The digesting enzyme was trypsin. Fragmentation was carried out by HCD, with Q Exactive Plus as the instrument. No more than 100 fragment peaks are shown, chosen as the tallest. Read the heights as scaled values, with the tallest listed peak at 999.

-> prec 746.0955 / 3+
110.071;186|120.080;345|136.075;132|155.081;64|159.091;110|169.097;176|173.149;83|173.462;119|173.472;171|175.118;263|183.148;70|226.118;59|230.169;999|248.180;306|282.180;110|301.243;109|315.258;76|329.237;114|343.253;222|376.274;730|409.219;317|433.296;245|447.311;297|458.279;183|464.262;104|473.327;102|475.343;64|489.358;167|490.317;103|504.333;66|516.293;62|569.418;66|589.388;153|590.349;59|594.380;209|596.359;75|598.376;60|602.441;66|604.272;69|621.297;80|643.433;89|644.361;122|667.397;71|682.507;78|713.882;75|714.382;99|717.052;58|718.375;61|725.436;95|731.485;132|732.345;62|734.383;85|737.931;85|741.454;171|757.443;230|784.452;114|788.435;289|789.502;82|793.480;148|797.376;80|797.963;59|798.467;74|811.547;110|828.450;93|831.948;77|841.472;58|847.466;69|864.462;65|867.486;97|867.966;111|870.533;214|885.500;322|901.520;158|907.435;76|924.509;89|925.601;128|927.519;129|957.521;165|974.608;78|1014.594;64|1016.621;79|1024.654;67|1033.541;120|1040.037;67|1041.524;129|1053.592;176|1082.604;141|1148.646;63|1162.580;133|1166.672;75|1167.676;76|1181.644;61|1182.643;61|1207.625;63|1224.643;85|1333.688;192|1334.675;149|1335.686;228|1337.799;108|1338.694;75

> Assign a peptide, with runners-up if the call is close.
(+229.16)-GPITWTPAIISEFFAK(+229.16)
Est. probability: 99%

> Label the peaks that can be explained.
imm F	120.08
imm W	159.09
intact tag	230.17
int PAI	282.18
y1+	376.27
y2+	447.31
y3+	594.38
b4+	598.38
y4+	741.45
b5+	784.45
b6-H2O+	867.49
b6+	885.50
y6+	957.52
b8+	1053.59
b9+	1166.67
b9+ iso1	1167.68

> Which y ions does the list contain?
y1, y2, y3, y4 and y6.

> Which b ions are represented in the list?
b4, b5, b6, b8 and b9.